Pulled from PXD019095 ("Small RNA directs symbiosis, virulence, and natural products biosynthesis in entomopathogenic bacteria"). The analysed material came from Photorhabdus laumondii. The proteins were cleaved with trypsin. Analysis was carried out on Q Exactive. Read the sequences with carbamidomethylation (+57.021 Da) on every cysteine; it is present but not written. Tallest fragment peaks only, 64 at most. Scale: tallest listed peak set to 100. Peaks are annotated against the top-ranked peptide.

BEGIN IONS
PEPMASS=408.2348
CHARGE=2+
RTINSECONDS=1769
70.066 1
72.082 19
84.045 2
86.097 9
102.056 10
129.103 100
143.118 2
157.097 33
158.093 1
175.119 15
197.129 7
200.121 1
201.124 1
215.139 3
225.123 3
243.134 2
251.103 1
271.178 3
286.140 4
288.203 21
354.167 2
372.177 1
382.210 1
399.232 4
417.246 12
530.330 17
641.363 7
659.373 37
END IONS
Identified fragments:
175.119: y1 +R
288.203: y2 +I
417.246: y3 +E
530.330: y4 +L
659.373: y5 +E
157.097: b2 +GV
286.140: b3 +E
158.093: y1-NH3
271.178: y2-NH3
399.232: y3-H2O
129.103: a2
215.139: internal EL-CO
225.123: internal EL-H2O
243.134: internal EL
354.167: internal ELE-H2O
372.177: internal ELE
72.082: immonium V
84.045: immonium E-H2O
86.097: immonium L/I
102.056: immonium E
Plausible peptides:
  GVELEIR - 0.99
PTMs: none | Formula: C35H62N10O12 | Precursor error: +0.2 ppm | Share of listed intensity explained: 93% | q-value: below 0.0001 | From protein: Glycine zipper 2TM domain-containing protein (GPY51_02120, A0A6L9JIV0) | Location: 111-117 | Organism: Photorhabdus laumondii